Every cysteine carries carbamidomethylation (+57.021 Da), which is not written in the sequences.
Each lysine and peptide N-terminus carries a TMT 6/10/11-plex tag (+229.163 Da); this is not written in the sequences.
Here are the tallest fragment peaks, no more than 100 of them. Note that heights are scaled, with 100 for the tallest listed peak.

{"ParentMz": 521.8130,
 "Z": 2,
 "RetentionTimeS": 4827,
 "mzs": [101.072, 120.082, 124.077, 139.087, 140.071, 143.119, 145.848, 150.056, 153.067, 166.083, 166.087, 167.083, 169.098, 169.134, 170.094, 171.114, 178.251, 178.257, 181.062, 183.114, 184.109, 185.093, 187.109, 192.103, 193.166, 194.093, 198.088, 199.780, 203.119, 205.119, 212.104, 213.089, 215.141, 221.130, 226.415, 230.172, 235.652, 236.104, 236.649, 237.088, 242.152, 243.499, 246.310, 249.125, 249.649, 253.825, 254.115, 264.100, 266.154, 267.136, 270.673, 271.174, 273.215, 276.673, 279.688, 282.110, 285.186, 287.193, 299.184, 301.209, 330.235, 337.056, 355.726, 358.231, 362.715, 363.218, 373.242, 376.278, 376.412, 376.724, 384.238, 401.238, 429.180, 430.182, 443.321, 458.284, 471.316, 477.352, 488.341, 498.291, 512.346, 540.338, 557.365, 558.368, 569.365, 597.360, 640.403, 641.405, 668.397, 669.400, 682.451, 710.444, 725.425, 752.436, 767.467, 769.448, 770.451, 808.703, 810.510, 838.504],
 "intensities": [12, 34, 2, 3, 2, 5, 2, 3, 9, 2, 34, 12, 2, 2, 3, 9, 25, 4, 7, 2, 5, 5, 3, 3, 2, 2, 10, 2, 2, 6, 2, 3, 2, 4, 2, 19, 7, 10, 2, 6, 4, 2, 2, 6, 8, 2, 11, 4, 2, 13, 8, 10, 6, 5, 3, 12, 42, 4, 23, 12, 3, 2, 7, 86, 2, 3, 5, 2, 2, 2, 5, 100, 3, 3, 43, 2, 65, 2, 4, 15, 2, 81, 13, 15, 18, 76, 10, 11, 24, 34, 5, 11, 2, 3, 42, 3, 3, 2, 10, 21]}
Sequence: GNPVIGAVS 99%
Formula: C43[13C]4H80N11[15N]O14
Theoretical neutral mass: 1041.6021 Da
Explained intensity: 28%
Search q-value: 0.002
Source protein: Putative cell wall binding repeat 2-containing protein (Dhaf_4483, B8FWI6)
Protein's organism: Desulfitobacterium hafniense
Specificity: one end was not made by the enzyme
Ions assigned:
- b(2), 401.238
- b(4), 597.360
- b(6), 767.467
- b(7), 838.504
- tag ion, 230.172
- a(4), 569.365
- b(3), 498.291
- b(5), 710.444
- a(7), 810.510
- y(2), 205.119
- a(5), 682.451
- a(2), 373.242
- int IGA, 242.152
- b(1), 287.193
- y(2)-18, 187.109

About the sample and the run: The sample was obtained from Desulfitobacterium hafniense DCB-2. Conditions of this sample: strain: DCB-2; material: cells; extract: OFF-Gel peptide fraction; fraction: 03. Digested with trypsin. Instrument: Orbitrap Fusion Lumos; fragmentation: HCD.